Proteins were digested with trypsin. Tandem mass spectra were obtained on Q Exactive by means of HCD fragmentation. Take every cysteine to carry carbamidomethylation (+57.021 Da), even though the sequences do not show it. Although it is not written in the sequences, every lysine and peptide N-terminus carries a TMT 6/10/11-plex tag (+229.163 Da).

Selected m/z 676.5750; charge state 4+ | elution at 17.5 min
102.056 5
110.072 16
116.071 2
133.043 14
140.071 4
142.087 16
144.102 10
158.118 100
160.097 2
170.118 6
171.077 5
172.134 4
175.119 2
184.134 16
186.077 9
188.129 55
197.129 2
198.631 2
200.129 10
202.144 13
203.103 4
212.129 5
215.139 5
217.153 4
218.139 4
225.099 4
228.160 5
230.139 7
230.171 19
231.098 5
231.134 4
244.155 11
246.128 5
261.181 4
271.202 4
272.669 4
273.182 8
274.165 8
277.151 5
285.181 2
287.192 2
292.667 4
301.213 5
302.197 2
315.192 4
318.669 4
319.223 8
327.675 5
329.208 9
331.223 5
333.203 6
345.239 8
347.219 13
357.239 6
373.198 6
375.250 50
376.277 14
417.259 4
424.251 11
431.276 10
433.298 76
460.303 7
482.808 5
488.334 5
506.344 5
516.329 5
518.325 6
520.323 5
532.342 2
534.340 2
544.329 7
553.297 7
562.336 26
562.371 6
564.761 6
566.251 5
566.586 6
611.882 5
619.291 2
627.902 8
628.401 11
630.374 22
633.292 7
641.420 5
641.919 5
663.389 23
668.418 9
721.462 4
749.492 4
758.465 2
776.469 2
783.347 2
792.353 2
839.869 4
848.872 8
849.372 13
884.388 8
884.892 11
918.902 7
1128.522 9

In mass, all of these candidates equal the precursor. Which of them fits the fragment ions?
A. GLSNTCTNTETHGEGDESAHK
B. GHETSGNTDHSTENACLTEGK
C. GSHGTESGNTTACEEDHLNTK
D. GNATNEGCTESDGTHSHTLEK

The peptide is GHETSGNTDHSTENACLTEGK (B). b and y ions matched to peaks: 2 for A, 17 for B, 2 for C and 2 for D.

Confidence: 99%
What each peak is:
ion	m/z
y1+	376.277
y2+	433.298
y2++	217.153
y3+	562.336
y4+	663.389
y5+	776.469
b1+	287.192
b2+	424.251
b3+	553.297
b3++	277.151
b4++	327.675
b9+	1128.522
b9++	564.761
b10++	633.292
b14++	848.872
b14+++	566.251
b15++	884.388
y3-H2O+	544.329
y3-H2O++	272.669
y5-H2O+	758.465
b4-H2O++	318.669
b14-H2O++	839.869
immonium E	102.056
immonium H	110.072
immonium C(cam)	133.043
intact tag	230.171
b14+++ isotope	566.586
b14++ isotope	849.372
b15++ isotope	884.892